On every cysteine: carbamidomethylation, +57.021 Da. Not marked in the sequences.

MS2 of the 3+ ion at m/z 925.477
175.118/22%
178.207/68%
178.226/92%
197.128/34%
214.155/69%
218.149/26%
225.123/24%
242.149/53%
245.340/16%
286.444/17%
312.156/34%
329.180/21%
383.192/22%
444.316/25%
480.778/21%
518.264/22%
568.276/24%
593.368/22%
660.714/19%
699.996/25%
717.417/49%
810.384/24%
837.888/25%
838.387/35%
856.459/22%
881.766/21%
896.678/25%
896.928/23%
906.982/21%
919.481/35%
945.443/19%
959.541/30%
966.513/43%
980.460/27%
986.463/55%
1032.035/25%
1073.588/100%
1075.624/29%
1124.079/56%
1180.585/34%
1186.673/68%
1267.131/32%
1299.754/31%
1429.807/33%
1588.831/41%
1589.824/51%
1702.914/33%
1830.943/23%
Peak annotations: 218.15 -> y2; 444.32 -> y4; 717.42 -> y7; 959.54 -> y8; 1073.59 -> y9; 1186.67 -> y10; 1299.75 -> y11; 1588.83 -> y13; 1124.08 -> y19(2+); 1267.13 -> y22(2+); 242.15 -> b2; 329.18 -> b3; 945.44 -> b9; 906.98 -> y15-NH3(2+); 225.12 -> b2-NH3; 312.16 -> b3-NH3; 383.19 -> b4-NH3; 568.28 -> b6-NH3; 214.16 -> a2; 919.48 -> prec-H2O(3+); 1589.82 -> y13 M+1
Interpretation: QLSAQGQMTQLCELINK(gg)SGELLAK
Confidence: confident
Other candidates: n/a
Mods: a diglycine remnant of ubiquitin on K17; Share of listed intensity explained: 50%; Bond coverage: 12 of 23; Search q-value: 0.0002; Protein: COP9 signalosome complex subunit 3 (COPS3, Q9UNS2); Position in protein: 14-37

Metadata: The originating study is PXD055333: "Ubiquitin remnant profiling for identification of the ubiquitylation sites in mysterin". Material from Homo sapiens was analysed. Sample details: strain: HEK293T; material: cells; genotype: mysterin wild type overexpression; extract: K-ε-GG ubiquitin remnant peptide enrichment. The proteins had been digested by trypsin. Instrument used: Orbitrap Fusion Lumos. Fragmentation used: HCD.